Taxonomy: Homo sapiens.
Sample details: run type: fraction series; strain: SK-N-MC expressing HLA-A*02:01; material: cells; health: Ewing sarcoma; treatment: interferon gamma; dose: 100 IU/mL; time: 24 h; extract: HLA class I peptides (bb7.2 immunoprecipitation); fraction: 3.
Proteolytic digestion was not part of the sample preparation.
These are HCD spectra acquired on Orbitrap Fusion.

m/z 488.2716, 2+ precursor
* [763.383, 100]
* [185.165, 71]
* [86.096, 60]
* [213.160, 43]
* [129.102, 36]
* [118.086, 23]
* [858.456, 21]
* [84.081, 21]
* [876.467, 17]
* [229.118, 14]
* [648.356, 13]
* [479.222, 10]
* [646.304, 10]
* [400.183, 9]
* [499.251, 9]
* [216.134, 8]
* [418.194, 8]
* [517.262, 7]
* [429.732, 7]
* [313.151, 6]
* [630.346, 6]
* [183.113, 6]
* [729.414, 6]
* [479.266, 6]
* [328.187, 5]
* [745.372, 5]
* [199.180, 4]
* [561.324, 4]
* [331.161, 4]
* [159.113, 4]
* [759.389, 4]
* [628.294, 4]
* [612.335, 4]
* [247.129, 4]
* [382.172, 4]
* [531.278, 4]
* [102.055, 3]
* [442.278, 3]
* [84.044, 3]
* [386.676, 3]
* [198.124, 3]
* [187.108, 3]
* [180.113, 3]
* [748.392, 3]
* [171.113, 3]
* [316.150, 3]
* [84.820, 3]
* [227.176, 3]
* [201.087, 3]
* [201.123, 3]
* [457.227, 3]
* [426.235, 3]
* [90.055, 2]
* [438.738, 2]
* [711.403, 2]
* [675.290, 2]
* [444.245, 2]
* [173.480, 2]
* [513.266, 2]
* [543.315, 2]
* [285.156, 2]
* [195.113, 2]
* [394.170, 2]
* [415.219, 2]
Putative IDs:
1. VLDSKSVEV - 99%
PTMs: none; Chemical formula: C42H74N10O16; Matched intensity: 76%; Cleavages seen: 8 of 8; Protein match: Centromere protein F (CENPF, P49454); Location: 685-693; Taxon: Homo sapiens; Observed mass: 974.529 Da
Explained peaks: y1 (118.086), y2 (247.129), y5 (561.324), y6 (648.356), y7 (763.383), y8 (876.467), y8++ (438.738), b2 (213.160), b3 (328.187), b4 (415.219), b5 (543.315), b6 (630.346), b7 (729.414), b8 (858.456), b8++ (429.732), y2-H2O (229.118), y7-H2O (745.372), b6-H2O (612.335), b7-H2O (711.403), a2 (185.165), p-H2O++ (479.266), internal-SV-CO (159.113), internal-SV (187.108), internal-SK-H2O (198.124), internal-SK (216.134), internal-DSK-H2O (313.151), internal-LDS (316.150), internal-DSK (331.161), internal-DSKS (418.194), internal-LDSK (444.245), immonium E-H2O (84.044), immonium K-NH3 (84.081), immonium L/I (86.096), immonium E (102.055)